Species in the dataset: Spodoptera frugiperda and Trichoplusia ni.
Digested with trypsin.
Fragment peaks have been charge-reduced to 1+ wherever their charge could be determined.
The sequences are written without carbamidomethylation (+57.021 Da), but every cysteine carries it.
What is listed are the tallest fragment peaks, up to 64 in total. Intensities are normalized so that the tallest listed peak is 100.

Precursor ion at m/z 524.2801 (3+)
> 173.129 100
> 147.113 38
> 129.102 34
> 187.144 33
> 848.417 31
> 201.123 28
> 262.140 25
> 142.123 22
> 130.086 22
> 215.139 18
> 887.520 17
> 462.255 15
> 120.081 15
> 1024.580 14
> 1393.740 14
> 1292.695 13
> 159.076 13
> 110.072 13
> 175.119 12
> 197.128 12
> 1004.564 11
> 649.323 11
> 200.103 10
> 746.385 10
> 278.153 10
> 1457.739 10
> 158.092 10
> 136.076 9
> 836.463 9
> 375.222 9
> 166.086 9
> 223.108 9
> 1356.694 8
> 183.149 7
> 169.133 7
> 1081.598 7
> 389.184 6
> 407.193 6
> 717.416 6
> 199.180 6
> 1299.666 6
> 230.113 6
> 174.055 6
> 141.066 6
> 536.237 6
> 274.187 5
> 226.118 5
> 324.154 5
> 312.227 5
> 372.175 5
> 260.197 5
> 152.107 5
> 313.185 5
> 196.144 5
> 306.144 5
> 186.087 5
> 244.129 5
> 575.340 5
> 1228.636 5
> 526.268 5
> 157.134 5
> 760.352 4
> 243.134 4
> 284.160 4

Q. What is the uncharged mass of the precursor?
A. By the relation M = (m/z − 1.00728) × 3, M is 1569.818 Da.

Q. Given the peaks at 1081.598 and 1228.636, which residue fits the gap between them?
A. Gap: 147.038 | Match: methionine (M) with oxidation | Residue mass: 147.035

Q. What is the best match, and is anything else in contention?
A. ITGAM[Oxidation]GHGLAALSLDK, confident

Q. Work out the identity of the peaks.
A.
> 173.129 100 unassigned
> 147.113 38 y1
> 129.102 34 y1-H2O
> 187.144 33 a2
> 848.417 31 unassigned
> 201.123 28 unassigned
> 262.140 25 y2
> 142.123 22 unassigned
> 130.086 22 y1-NH3
> 215.139 18 b2
> 887.520 17 y9
> 462.255 15 y4
> 120.081 15 unassigned
> 1024.580 14 y10
> 1393.740 14 y15-CH4SO
> 1292.695 13 y14-CH4SO
> 159.076 13 unassigned
> 110.072 13 Imm-H
> 175.119 12 unassigned
> 197.128 12 b2-H2O
> 1004.564 11 unassigned
> 649.323 11 unassigned
> 200.103 10 unassigned
> 746.385 10 unassigned
> 278.153 10 unassigned
> 1457.739 10 y15
> 158.092 10 unassigned
> 136.076 9 unassigned
> 836.463 9 unassigned
> 375.222 9 y3
> 166.086 9 unassigned
> 223.108 9 unassigned
> 1356.694 8 y14
> 183.149 7 unassigned
> 169.133 7 unassigned
> 1081.598 7 y11
> 389.184 6 unassigned
> 407.193 6 unassigned
> 717.416 6 y7
> 199.180 6 unassigned
> 1299.666 6 y13
> 230.113 6 internal-TGA
> 174.055 6 unassigned
> 141.066 6 unassigned
> 536.237 6 unassigned
> 274.187 5 unassigned
> 226.118 5 unassigned
> 324.154 5 unassigned
> 312.227 5 unassigned
> 372.175 5 unassigned
> 260.197 5 unassigned
> 152.107 5 unassigned
> 313.185 5 internal-GLAA
> 196.144 5 unassigned
> 306.144 5 unassigned
> 186.087 5 unassigned
> 244.129 5 y2-H2O
> 575.340 5 y5
> 1228.636 5 y12
> 526.268 5 unassigned
> 157.134 5 unassigned
> 760.352 4 unassigned
> 243.134 4 unassigned
> 284.160 4 unassigned